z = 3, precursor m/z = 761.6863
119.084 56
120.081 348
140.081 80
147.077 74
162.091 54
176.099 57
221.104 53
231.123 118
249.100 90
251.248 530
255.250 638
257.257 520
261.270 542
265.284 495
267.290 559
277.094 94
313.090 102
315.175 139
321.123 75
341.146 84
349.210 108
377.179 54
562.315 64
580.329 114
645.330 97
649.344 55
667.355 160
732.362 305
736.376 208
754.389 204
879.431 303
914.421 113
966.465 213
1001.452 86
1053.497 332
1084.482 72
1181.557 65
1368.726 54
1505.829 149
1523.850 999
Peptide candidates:
1. [TMTpro]-TSSSSC[Carbamidomethyl]STQSSFSSTGQPR, probability 0.99
Modified residues: a TMTpro tag on the N-terminus and carbamidomethylation on C6
Mass error: -1.5 ppm
Explained intensity: 32%
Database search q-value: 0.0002
Precursor neutral mass: 2282.037 Da
Order not shown by the fragments: T1-S3, S14-R19
What each peak is:
ion	m/z
y6	645.330
y7	732.362
y8	879.431
y9	966.465
y10	1053.497
y11	1181.557
b3	580.329
b4	667.355
b5	754.389
b6	914.421
b7	1001.452
b3-H2O	562.315
b4-H2O	649.344
b5-H2O	736.376
b8-H2O	1084.482
immonium F	120.081

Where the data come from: In terms of species, the sample is from Cricetulus griseus. Sample details: run type: fraction series; strain: CHO-K1 GS; material: cells; extract: tryptic peptides, high pH reversed-phase fraction; fraction: fraction 2. The protease used was trypsin. The instrument used was timsTOF Pro.